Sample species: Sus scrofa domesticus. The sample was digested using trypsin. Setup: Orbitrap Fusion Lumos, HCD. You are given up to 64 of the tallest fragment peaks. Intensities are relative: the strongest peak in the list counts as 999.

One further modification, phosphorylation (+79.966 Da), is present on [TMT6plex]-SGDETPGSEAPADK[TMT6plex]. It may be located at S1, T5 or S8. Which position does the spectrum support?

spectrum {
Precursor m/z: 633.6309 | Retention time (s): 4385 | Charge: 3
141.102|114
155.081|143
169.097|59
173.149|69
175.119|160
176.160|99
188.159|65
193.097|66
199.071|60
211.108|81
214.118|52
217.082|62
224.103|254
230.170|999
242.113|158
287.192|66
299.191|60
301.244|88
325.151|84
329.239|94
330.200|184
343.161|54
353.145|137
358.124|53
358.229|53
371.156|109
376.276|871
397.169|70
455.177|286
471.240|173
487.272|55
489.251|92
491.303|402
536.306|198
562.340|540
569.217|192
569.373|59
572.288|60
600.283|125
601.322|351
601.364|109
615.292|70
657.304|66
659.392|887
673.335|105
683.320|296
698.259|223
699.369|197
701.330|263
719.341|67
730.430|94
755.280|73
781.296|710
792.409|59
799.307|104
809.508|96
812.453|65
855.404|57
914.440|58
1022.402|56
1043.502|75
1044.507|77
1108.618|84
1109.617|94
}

Site: S1. Peptide: [TMT6plex]-S[Phospho]GDETPGSEAPADK[TMT6plex]. The fragment evidence, b3 at 569.217, y10^2+ at 601.322 and b4 at 698.259, agrees with S1 but not with T5. Supporting ion data: b3 at 569.217, y10^2+ at 601.322 and b4 at 698.259. Fit: S1, not S8.

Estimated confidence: confident
Peak labels:
| m/z | ion |
|---|---|
| 376.276 | y1 +K[TMT6plex] |
| 491.303 | y2 +D |
| 562.340 | y3 +A |
| 659.392 | y4 +P |
| 330.200 | y4^2+ |
| 730.430 | y5 +A |
| 601.322 | y10^2+ |
| 397.169 | b1 +[TMT6plex]-S[Phospho] |
| 569.217 | b3 +GD |
| 698.259 | b4 +E |
| 799.307 | b5 +T |
| 471.240 | b3-98 |
| 600.283 | b4-98 |
| 701.330 | b5-98 |
| 781.296 | b5-18 |
| 855.404 | b7-98 |
| 1022.402 | b8-18 |
| 141.102 | int. AP-28 |
| 155.081 | int. PG |
| 169.097 | int. AP |
| 199.071 | int. SE-18 |
| 217.082 | int. SE |
| 224.103 | int. PGS-18 |
| 242.113 | int. PGS |
| 343.161 | int. TPGS |
| 371.156 | int. PGSE |
| 230.170 | tag ion |